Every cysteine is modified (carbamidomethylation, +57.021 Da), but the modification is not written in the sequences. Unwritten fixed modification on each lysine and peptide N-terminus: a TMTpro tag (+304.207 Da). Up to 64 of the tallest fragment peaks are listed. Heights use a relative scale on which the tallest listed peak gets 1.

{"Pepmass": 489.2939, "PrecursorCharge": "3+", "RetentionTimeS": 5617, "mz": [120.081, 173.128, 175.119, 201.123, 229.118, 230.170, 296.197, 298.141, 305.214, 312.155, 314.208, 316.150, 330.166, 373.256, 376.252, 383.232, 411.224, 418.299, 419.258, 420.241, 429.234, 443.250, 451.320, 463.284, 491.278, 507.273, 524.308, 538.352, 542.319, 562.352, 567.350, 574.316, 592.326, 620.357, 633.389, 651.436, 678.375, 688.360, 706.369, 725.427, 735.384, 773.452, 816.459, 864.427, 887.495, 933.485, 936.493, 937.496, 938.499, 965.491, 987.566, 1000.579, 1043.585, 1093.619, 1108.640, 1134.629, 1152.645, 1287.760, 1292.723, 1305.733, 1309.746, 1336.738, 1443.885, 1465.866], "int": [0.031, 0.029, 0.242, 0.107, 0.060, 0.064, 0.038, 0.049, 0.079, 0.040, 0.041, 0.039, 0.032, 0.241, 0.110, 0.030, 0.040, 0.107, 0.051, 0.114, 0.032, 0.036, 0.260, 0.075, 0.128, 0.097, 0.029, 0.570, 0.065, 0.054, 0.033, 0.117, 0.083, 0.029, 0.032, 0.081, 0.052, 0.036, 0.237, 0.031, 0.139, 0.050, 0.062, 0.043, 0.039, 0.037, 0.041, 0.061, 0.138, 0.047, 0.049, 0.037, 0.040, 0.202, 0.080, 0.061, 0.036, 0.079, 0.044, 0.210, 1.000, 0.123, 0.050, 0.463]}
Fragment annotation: y1 +R = 175.119; y3 +VV = 373.256; b2 +TG = 463.284; b3 +V = 562.352; b4 +A = 633.389; b8 = 1093.619; y7-NH3 = 816.459; y8-NH3 = 887.495; y10-NH3 = 1043.585; parent = 1465.866; cleaved tag = 305.214
Best candidate: TGVAPIIDVVR + a sodium ion in place of a proton (+21.982 Da) (site open)
Reliability: 40%
Competing matches: something unlisted, 60%

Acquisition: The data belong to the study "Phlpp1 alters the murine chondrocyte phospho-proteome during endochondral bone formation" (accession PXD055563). Sampled organism(s): Mus musculus. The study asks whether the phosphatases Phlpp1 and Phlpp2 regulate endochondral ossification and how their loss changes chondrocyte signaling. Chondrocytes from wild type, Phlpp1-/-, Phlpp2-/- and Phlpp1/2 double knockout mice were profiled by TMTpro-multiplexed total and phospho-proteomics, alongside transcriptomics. Protein digestion was performed with trypsin. MS used: Orbitrap Fusion Lumos.